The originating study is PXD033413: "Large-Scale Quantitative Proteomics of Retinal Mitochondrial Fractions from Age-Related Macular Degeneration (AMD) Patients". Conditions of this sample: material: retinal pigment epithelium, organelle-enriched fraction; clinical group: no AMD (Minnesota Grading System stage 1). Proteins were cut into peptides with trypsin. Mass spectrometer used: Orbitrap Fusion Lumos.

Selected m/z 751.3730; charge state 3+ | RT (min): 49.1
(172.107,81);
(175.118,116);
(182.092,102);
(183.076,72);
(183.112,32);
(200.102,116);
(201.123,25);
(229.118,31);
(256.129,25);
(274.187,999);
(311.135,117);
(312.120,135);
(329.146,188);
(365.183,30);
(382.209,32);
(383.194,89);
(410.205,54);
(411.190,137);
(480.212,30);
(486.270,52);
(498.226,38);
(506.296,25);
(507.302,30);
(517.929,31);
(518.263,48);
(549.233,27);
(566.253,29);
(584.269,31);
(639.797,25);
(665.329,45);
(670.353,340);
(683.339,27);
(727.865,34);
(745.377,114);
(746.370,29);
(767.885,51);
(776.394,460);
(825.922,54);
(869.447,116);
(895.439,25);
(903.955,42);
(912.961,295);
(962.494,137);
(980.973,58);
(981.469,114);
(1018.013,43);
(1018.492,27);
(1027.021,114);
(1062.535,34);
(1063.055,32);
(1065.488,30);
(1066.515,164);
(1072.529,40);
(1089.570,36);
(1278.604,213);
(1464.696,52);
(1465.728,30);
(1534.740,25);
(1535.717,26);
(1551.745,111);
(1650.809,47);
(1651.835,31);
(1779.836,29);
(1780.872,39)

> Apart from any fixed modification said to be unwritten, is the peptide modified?
Yes (carbamidomethylation on C14).

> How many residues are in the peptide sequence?
20 residues.

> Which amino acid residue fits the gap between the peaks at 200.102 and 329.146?
The spacing comes out at 129.044. That corresponds to glutamate (E), residue mass 129.043.

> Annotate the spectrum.
175.118  y(1)
274.187  y(2)
486.270  y(4)
670.353  y(11)²⁺
727.865  y(12)²⁺
1551.745  y(13)
776.394  y(13)²⁺
1650.809  y(14)
825.922  y(14)²⁺
869.447  y(15)²⁺
912.961  y(16)²⁺
962.494  y(17)²⁺
1027.021  y(18)²⁺
1062.535  y(19)²⁺
200.102  b(2)
329.146  b(3)
1072.529  y(9)-NH3
1534.740  y(13)-NH3
767.885  y(13)-NH3²⁺
903.955  y(16)-H2O²⁺
1018.013  y(18)-H2O²⁺
1018.492  y(18)-NH3²⁺
182.092  b(2)-H2O
183.076  b(2)-NH3
311.135  b(3)-H2O
312.120  b(3)-NH3
410.205  b(4)-H2O
411.190  b(4)-NH3
498.226  b(5)-NH3
584.269  b(6)-H2O
683.339  b(7)-H2O
980.973  b(18)-H2O²⁺
981.469  b(18)-NH3²⁺
172.107  a(2)
745.377  parent-H2O³⁺
201.123  EV-CO internal
229.118  EV internal

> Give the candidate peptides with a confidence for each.
QAEVSSVPDHLTSC[+57.0215]VRPDVR - 99%

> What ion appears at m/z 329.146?
That peak, m/z 329.146, is b(3): the first 3 residues (QAE), charge 1+.

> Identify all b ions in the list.
b2 and b3.

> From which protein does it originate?
Autotaxin (ENPP2, Q13822), residues 639 to 658.

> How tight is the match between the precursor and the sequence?
Theoretical m/z 751.3745; mass error -1.9 ppm.